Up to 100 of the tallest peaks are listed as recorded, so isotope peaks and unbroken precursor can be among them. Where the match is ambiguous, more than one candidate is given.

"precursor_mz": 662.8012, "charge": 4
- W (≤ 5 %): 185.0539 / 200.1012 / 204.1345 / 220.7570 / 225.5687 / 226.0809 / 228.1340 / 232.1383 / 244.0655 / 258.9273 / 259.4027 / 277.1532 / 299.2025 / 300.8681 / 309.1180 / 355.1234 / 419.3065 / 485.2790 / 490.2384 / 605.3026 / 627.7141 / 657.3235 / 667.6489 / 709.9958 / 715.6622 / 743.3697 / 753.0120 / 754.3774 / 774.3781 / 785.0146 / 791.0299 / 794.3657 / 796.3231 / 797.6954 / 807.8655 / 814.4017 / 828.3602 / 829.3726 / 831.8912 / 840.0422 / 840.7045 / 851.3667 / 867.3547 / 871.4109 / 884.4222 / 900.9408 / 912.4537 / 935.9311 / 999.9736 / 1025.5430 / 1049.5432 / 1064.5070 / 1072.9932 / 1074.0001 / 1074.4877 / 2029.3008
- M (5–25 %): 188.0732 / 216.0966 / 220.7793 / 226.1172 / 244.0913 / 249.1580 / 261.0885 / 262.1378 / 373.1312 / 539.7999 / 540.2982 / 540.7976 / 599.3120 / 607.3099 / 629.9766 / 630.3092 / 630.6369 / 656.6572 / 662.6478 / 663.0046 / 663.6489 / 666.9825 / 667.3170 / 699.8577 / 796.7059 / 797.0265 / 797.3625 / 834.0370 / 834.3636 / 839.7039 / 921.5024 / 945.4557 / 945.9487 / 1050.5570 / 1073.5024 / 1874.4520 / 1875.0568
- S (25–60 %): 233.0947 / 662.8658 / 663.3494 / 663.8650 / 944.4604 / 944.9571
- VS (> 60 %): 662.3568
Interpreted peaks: 262.1378 y2 +DK | 605.3026 y5 +TLE | 774.3781 y13++ | 831.8912 y14++ +D | 944.4604 y16++ +PQ | 629.9766 y16+++ | 1072.9932 y18++ +EQ | 715.6622 y18+++ | 796.7059 y20+++ +NE | 839.7039 y21+++ +E | 261.0885 b2 +ME | 935.9311 y16-NH3++ | 999.9736 y17-NH3++ | 1064.5070 y18-NH3++ | 233.0947 a2 | 355.1234 internal ENE-H2O | 373.1312 internal ENE | 754.3774 internal PQDERK | 630.3092 y16+++ isotope | 840.0422 y21+++ isotope | 944.9571 y16++ isotope | 945.4557 y16++ 2nd isotope | 1073.5024 y18++ isotope | 1074.0001 y18++ 2nd isotope
Candidates:
1. MENEEQPQDERKPEVTCTLEDK: 99%
Modified residues: none | Theoretical neutral mass: 2647.1742 Da | Intensity explained: 29% | Bonds covered: 8 of 21 | Species: Homo sapiens

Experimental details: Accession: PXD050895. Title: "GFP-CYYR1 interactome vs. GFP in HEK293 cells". Organism(s): Homo sapiens. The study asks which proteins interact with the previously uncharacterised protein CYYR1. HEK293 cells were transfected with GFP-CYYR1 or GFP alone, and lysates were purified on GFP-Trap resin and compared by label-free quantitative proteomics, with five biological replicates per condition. Sample details: strain: HEK293; material: cell lysate; extract: GFP-Trap affinity pull-down. The proteins underwent trypsin digestion. Instrument: Q Exactive HF-X (fragmentation by HCD).